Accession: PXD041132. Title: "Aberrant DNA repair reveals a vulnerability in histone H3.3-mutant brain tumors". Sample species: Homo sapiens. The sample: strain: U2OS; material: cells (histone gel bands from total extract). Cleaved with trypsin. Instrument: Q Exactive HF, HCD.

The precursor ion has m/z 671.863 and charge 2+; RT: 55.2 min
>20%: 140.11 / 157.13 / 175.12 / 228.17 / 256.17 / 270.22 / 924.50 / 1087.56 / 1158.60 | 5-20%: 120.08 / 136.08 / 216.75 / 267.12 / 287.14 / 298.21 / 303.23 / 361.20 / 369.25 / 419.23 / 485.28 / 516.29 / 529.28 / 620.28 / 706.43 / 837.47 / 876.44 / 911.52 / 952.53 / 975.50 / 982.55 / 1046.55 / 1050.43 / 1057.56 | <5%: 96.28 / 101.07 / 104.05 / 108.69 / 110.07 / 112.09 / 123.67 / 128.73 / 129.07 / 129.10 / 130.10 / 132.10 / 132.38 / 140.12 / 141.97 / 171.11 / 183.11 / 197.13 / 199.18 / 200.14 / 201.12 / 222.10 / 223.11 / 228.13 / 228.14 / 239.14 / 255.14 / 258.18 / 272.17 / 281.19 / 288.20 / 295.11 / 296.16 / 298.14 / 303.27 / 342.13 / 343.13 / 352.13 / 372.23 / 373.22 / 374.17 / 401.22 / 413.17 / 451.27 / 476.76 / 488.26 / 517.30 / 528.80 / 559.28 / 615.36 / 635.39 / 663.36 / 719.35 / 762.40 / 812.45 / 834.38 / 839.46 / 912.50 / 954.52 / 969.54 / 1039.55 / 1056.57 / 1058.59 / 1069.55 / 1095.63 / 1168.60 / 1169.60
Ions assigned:
- imm M, 104.05
- imm R-17, 112.09
- imm Y, 136.08
- a1, 157.13
- y1, 175.12
- a2, 228.17
- b2-17, 239.14
- b2, 256.17
- y2, 288.20
- b3-18, 401.22
- b3, 419.23
- y3, 451.27
- b5-17, 620.28
- y4, 635.39
- y5, 706.43
- y6, 837.47
- y7, 924.50
- y8-18, 1069.55
- y8, 1087.56
- y9, 1158.60
- b9, 1168.60
- b9 iso1, 1169.60
Sequences that fit:
1. K[+56.0262]AYSMAK[+56.0262]YLR: 90%
PTMs: propionylation on K1 and propionylation on K7
Share of listed intensity explained: 44%
Source protein: Profilin-2 (PFN2, P35080)
Protein positions: 127-136
Order not fixed by the main ion series: none